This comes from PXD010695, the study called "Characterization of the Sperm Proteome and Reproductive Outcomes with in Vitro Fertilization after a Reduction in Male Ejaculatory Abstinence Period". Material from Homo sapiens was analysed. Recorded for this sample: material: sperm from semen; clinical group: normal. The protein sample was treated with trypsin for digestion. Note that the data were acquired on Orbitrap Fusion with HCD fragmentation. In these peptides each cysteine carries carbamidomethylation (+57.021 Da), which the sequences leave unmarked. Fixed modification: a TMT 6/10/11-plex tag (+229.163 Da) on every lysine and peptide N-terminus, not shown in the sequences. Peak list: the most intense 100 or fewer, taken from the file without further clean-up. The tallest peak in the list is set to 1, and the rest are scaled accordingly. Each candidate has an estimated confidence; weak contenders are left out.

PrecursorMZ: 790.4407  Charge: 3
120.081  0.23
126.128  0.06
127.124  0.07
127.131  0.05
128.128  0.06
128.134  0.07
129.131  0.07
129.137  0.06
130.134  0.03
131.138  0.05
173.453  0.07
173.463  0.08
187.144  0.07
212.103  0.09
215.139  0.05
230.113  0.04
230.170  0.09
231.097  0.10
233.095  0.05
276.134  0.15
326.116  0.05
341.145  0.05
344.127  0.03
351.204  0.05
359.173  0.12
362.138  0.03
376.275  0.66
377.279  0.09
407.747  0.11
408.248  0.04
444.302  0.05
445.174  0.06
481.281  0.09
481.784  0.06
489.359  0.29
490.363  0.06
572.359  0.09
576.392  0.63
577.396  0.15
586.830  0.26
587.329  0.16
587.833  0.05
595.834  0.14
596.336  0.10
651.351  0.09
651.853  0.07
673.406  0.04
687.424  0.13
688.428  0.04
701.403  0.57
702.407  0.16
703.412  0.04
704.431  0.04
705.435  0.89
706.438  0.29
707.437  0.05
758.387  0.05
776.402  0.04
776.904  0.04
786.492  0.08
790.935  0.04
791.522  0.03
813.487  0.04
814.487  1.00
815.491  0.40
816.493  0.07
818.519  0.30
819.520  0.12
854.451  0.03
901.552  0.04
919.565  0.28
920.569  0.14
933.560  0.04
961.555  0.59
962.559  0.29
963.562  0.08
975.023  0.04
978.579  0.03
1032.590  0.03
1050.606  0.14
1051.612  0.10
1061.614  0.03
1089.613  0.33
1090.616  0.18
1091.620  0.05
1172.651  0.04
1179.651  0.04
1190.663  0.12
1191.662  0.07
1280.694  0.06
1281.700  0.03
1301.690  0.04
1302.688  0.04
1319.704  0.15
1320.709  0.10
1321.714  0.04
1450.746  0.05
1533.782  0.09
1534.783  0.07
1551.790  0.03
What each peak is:
120.081: imm F
126.128: reporter ion
127.124: reporter ion
127.131: reporter ion
128.128: reporter ion
128.134: reporter ion
129.131: reporter ion
129.137: reporter ion
130.134: reporter ion
131.138: reporter ion
187.144: TI-CO internal
212.103: QT-H2O internal
215.139: TI internal
230.113: QT internal
230.170: whole tag
231.097: TE internal
233.095: MT internal
276.134: FQ internal
344.127: TEM-H2O internal
362.138: TEM internal
376.275: y1+
377.279: y1+ isotope
444.302: b2+
489.359: y2+
490.363: y2+ isotope
572.359: b3+
576.392: y3+
577.396: y3+ isotope
673.406: a4+
687.424: y4-H2O+
688.428: y4-H2O+ isotope
701.403: b4+
702.407: b4+ isotope
703.412: b4+ 2nd isotope
705.435: y4+
706.438: y4+ isotope
707.437: y4+ 2nd isotope
786.492: a5+
814.487: b5+
815.491: b5+ isotope
816.493: b5+ 2nd isotope
818.519: y5+
819.520: y5+ isotope
901.552: y6-H2O+
919.565: y6+
920.569: y6+ isotope
933.560: a6+
961.555: b6+
962.559: b6+ isotope
963.562: b6+ 2nd isotope
1032.590: y7-H2O+
1050.606: y7+
1051.612: y7+ isotope
1061.614: a7+
1089.613: b7+
1090.616: b7+ isotope
1091.620: b7+ 2nd isotope
1172.651: b8-H2O+
1179.651: y8+
1190.663: b8+
1191.662: b8+ isotope
1280.694: y9+
1281.700: y9+ isotope
1301.690: b9-H2O+
1302.688: b9-NH3+
1319.704: b9+
1320.709: b9+ isotope
1321.714: b9+ 2nd isotope
1450.746: b10+
1533.782: b11-H2O+
1534.783: b11-H2O+ isotope
1551.790: b11+
Match: TLQEIFQTEMTIESIK
P(correct): 0.99
PTMs: only the fixed ones
Calculated mass: 2368.2965 Da
Error: +1.6 ppm
Intensity explained: 84%
Bonds covered: 14 of 15
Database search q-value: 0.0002
From protein: Tektin-3 (TEKT3, Q9BXF9)
Position in protein: 368-383
Order taken from the database: T1-L2